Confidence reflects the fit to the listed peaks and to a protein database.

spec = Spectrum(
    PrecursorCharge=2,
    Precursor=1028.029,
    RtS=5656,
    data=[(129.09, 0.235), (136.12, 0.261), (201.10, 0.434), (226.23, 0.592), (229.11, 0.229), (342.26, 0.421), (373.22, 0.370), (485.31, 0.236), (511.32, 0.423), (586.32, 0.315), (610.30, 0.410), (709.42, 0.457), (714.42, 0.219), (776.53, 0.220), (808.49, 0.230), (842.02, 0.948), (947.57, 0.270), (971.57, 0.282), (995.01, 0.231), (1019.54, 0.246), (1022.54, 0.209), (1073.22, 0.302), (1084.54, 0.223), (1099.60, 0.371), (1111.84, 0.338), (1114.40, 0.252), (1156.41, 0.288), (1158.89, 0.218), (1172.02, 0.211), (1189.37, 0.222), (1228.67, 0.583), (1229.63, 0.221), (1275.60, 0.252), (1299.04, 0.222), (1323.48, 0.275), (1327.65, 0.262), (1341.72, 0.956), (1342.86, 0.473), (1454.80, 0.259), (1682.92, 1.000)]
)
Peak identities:
511.32: y4
610.30: y5 +V
709.42: y6 +V
808.49: y7 +V
971.57: y8 +Y
1099.60: y9 +Q
1228.67: y10 +E
1341.72: y11 +L
1454.80: y12 +I
1682.92: y14 +PM
842.02: y14 2+
373.22: b4
714.42: b7 +PMI
1084.54: b10 +LEQ
129.09: y1-H2O
226.23: b3-H2O
136.12: Y immonium
1342.86: y11 M+1
Proposed peptide: ATAEPMILEQYVVVSNYK [99%]
Formula: C93H147N21O29S
Backbone bonds with an ion: 10 of 17
Protein match: SH3 and PX domain-containing protein 2A (SH3PXD2A, Q5TCZ1)
Location: 161-178
Protein's organism: Homo sapiens

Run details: Derived from Homo sapiens. Conditions of this sample: strain: MDA-MB-231; material: cell lysate; treatment: plated on fibrillar type I collagen; time: 90 min on collagen; extract: anti-GFP immunoprecipitation (GFP-Trap), on-bead digest. Digestion of the proteins employed trypsin. Instrument = Orbitrap Fusion; fragmentation = HCD. MS2 resolution: low (0.5 m/z tolerance).